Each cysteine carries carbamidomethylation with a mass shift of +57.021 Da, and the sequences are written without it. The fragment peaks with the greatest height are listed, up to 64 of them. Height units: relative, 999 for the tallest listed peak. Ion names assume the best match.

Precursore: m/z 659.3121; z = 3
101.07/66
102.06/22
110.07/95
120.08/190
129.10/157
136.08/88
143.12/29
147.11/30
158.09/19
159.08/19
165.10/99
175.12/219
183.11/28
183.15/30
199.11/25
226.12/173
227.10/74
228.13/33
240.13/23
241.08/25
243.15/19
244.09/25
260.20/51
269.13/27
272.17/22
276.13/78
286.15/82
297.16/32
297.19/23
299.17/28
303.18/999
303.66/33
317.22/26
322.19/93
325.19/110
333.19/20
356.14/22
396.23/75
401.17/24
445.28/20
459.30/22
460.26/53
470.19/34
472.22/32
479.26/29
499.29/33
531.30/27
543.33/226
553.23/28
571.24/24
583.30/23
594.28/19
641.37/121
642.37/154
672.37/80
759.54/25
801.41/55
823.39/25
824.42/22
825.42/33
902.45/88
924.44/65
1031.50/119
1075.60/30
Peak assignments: y1 +R = 175.12, y3 +SA = 333.19, y5 +PL = 543.33, y5^2 = 272.17, y6 +E = 672.37, y7 +E = 801.41, y8 +T = 902.45, y9 +E = 1031.50, b2 +FQ = 276.13, y1-17 = 158.09, int. PEE = 356.14, int. PEEN = 470.19, int. PEENT = 571.24, imm Q = 101.07, imm E = 102.06, imm F = 120.08
Peptide call: FQPEENTVETEEPLSAR - 99%
Chemical formula: C84H130N22O33
Calculated monoisotopic mass: 1974.9171 Da
Precursor mass error: -1.3 ppm
From protein: GRAM domain-containing protein 4 (GRAMD4, Q6IC98)
Species: Homo sapiens
Neutral mass: 1974.914 Da
Order not fixed by the main ion series: F1-Q2, P3-V8, P13-L14, S15-A16

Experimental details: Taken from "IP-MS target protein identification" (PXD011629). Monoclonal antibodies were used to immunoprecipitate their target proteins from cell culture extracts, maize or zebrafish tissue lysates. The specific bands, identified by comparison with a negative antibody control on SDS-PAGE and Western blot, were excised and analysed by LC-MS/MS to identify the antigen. Experimental condition: material: SDS-PAGE gel band of immunoprecipitate; treatment: immunoprecipitation with monoclonal antibody; extract: antibody pull-down, in-gel digest. Digestion enzyme: trypsin. Fragment ions were generated by HCD.